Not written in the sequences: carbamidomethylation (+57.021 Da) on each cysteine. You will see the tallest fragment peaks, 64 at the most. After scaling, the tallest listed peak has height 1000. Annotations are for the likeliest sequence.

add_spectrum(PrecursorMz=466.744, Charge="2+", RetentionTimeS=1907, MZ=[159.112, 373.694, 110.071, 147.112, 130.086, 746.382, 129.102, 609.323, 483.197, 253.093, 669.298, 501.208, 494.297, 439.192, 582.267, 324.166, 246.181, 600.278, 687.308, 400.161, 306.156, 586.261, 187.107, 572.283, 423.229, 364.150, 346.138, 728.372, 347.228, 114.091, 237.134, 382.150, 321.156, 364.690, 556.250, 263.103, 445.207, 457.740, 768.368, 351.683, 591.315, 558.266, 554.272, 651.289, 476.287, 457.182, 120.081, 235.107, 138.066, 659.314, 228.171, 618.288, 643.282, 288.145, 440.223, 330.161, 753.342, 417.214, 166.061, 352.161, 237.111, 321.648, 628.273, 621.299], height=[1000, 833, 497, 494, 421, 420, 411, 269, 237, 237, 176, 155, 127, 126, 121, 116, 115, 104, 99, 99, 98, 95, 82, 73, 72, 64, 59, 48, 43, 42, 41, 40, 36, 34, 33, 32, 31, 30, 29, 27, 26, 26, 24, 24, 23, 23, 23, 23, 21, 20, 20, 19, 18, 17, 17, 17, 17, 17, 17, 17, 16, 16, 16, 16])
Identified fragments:
y1+	147.11
y2+	246.18
y3+	347.23
y4+	494.30
y5+	609.32
y6+	746.38
y6++	373.69
y7++	423.23
b2+	187.11
b3+	324.17
b4+	439.19
b5+	586.26
b6+	687.31
y1-H2O+	129.10
y1-NH3+	130.09
y2-H2O+	228.17
y4-H2O+	476.29
y5-H2O+	591.32
y6-H2O+	728.37
y6-H2O++	364.69
b3-H2O+	306.16
b6-H2O+	669.30
b7-H2O+	768.37
a2+	159.11
a5+	558.27
a6+	659.31
parent-H2O++	457.74
DF-CO internal	235.11
VH internal	237.13
HD internal	253.09
DF internal	263.10
DFT-H2O internal	346.14
VHD internal	352.16
DFT internal	364.15
HDF internal	400.16
HDFT internal	501.21
immonium H	110.07
immonium F	120.08
Best hit: SVHDFTVK 0.99
Theoretical neutral mass: 931.4763 Da | Intensity explained: 86% | Bond coverage: 7 of 7 | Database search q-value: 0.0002 | Neutral mass: 931.473 Da

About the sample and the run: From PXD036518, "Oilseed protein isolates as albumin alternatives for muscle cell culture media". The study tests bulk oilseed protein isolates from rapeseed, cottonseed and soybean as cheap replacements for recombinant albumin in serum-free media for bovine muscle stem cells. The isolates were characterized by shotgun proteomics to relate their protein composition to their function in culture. The digestion used trypsin. The instrument was Orbitrap Exploris 480, and the fragmentation method was HCD.